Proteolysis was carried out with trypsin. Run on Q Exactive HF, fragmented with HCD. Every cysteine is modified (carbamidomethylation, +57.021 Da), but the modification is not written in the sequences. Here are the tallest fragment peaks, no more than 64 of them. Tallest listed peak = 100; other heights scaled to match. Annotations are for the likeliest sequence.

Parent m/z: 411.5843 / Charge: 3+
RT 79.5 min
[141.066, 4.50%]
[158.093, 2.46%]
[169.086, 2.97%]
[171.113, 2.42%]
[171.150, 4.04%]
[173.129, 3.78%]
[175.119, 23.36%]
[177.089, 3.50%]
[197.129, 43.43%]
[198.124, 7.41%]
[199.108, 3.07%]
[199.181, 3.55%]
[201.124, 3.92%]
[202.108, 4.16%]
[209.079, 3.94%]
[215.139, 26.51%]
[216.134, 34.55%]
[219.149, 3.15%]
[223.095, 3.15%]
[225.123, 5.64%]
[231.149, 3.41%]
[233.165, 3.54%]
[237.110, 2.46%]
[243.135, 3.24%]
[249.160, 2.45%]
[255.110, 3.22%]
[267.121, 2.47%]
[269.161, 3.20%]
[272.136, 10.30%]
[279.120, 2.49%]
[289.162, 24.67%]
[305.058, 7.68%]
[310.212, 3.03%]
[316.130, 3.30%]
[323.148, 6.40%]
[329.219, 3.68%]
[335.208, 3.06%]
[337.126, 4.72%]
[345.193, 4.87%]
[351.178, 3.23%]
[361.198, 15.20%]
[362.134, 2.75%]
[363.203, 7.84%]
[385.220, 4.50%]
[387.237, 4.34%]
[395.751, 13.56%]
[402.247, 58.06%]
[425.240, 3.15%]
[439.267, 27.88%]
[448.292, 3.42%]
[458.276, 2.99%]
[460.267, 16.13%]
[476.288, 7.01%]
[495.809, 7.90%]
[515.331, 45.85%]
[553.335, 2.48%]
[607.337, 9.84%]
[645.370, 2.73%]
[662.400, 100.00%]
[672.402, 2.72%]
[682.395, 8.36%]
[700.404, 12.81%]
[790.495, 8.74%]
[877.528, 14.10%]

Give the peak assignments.
175.119 y1 +R | 289.162 y2 +N | 402.247 y3 +L | 515.331 y4 +L | 662.400 y5 +F | 790.495 y6 +K | 395.751 y6^2 | 877.528 y7 +S | 439.267 y7^2 | 495.809 y8^2 +I | 243.135 b2 +EL | 158.093 y1-NH3 | 272.136 y2-NH3 | 385.220 y3-NH3 | 645.370 y5-NH3 | 387.237 y6-NH3^2 | 225.123 b2-H2O | 425.240 b4-H2O | 553.335 b5-H2O | 700.404 b6-H2O | 215.139 a2 | 173.129 int(IS-CO) | 198.124 int(SK-H2O) | 201.124 int(IS) | 216.134 int(SK) | 329.219 int(ISK) | 345.193 int(SKF-H2O) | 363.203 int(SKF) | 476.288 int(ISKF)

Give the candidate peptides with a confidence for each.
ELISKFLLNR
P(correct): 99%
Also possible: none found